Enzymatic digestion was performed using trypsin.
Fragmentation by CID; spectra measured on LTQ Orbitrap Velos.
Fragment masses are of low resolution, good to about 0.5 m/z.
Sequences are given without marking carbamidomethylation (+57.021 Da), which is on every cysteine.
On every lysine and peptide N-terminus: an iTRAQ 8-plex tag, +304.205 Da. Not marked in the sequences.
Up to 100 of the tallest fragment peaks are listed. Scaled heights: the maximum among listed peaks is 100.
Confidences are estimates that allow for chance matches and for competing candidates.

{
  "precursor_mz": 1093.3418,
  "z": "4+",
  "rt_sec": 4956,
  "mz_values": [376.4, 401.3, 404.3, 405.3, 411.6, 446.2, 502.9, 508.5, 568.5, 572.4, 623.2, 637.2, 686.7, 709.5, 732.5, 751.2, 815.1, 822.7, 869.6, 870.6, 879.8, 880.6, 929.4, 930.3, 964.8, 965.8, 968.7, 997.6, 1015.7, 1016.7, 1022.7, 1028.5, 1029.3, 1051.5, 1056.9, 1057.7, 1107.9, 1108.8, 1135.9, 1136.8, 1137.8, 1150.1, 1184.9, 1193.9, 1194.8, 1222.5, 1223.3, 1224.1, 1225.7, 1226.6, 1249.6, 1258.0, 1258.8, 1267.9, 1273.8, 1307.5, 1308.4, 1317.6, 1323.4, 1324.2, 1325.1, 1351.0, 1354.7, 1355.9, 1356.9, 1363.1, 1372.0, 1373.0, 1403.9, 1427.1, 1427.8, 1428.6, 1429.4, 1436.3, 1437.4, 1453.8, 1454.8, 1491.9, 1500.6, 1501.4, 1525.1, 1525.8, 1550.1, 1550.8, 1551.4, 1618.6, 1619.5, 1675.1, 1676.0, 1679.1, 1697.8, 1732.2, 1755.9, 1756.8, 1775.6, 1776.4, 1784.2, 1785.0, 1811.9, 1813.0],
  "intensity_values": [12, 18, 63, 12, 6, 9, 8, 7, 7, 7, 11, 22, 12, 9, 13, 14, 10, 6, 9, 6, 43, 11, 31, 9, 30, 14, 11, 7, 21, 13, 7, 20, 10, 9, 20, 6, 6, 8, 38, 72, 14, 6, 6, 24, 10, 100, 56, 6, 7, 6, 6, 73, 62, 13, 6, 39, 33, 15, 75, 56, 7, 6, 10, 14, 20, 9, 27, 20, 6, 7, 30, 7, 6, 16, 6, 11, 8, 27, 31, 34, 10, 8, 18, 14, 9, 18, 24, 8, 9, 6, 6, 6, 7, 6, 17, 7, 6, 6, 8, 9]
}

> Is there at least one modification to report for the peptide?
No, there is none to report.

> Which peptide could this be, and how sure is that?
VPAHISLLHVEQEVAGDDTPALQSVLESDTIREDLLR (0.90)

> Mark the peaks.
401.3: y3; 1015.7: y8; 508.5: y8++; 1028.5: y18++; 1193.9: y21++; 1222.5: y22++; 1258.0: y23++; 1307.5: y24++; 1500.6: y27++; 1550.1: y28++; 1618.6: y29++; 1675.1: y30++; 1323.4: y36+++; 404.3: b1; 572.4: b3; 709.5: b4; 822.7: b5; 1022.7: b7; 1135.9: b8; 568.5: b8++; 637.2: b9++; 686.7: b10++; 751.2: b11++; 879.8: b13++; 929.4: b14++; 964.8: b15++; 1324.2: b34+++; 997.6: y8-H2O; 376.4: a1; 815.1: b12++ or y22+++; 1372.0: b10 or y25++; 405.3: b1 isotope; 1016.7: y8 isotope

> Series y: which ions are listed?
y3, y8, y18, y21, y22, y23, y24, y27, y28, y29, y30 and y36.